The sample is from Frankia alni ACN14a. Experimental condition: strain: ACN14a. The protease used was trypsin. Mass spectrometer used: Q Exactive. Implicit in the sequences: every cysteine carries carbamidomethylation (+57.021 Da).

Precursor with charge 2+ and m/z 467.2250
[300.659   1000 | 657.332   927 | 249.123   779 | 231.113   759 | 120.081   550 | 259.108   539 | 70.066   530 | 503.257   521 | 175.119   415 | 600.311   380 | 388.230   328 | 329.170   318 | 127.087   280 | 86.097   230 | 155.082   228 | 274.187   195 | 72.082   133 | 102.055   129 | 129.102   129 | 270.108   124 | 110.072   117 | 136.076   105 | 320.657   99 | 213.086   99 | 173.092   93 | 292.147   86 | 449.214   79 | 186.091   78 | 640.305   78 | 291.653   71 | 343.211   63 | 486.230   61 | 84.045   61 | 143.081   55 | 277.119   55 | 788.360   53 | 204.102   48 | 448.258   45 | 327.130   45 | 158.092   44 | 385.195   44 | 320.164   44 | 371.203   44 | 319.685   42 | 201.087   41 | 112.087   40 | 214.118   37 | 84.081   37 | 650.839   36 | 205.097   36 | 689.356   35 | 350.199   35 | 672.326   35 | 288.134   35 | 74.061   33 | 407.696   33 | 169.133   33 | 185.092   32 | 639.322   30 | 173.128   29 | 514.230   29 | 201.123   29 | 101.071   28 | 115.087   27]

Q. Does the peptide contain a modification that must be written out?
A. The answer is no.

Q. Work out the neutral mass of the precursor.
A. The m/z less the proton mass (1.00728), all multiplied by 2, is 932.435 Da.

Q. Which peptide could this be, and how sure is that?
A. EFGPDNVR
Certainty: firm, 99%

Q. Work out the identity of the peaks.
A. 175.119 [y1] | 274.187 [y2] | 388.230 [y3] | 503.257 [y4] | 600.311 [y5] | 300.659 [y5^2+] | 657.332 [y6] | 329.170 [y6^2+] | 277.119 [b2] | 158.092 [y1-NH3] | 371.203 [y3-NH3] | 486.230 [y4-NH3] | 291.653 [y5-H2O^2+] | 292.147 [y5-NH3^2+] | 639.322 [y6-H2O] | 640.305 [y6-NH3] | 320.164 [y6-H2O^2+] | 320.657 [y6-NH3^2+] | 259.108 [b2-H2O] | 102.055 [a1] | 249.123 [a2] | 127.087 [internal GP-CO] | 155.082 [internal GP] | 185.092 [internal PD-CO] | 205.097 [internal FG] | 213.086 [internal PD] | 214.118 [internal NV] | 270.108 [internal GPD] | 327.130 [internal PDN] | 70.066 [imm P] | 72.082 [imm V] | 84.045 [imm E-H2O] | 112.087 [imm R-NH3] | 120.081 [imm F]